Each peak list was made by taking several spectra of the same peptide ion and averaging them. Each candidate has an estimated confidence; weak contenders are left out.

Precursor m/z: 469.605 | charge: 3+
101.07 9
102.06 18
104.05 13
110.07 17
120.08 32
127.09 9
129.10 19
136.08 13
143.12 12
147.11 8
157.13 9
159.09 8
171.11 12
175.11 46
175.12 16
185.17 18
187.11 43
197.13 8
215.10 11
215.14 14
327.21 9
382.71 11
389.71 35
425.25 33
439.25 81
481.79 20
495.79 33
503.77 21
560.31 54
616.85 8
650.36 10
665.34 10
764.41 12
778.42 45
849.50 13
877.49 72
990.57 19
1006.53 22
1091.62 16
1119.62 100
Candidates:
#1 IGRPPEQVLEIVG - secure
Modified residues: none
Formula: C63H107N17O19
Calculated monoisotopic mass: 1405.7929 Da
Bonds covered: 8 of 12
Protein: Uncharacterized protein YfgD (yfgD, P76569)
Location: 107-119
Stretches of unproven order: I1-G2, P4-E6, V12-G13
Peak assignments: 175.11 y2 +VG, 171.11 b2 +IG, 327.21 b3 +R, 650.36 b6 +PPE, 778.42 b7 +Q, 389.71 b7^2, 877.49 b8 +V, 439.25 b8^2, 990.57 b9 +L, 495.79 b9^2, 1119.62 b10 +E, 560.31 b10^2, 616.85 b11^2 +I, 143.12 a2, 849.50 a8, 1091.62 a10, 101.07 Q immonium, 102.06 E immonium

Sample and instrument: Source species: Escherichia coli. Fragmentation technique: HCD.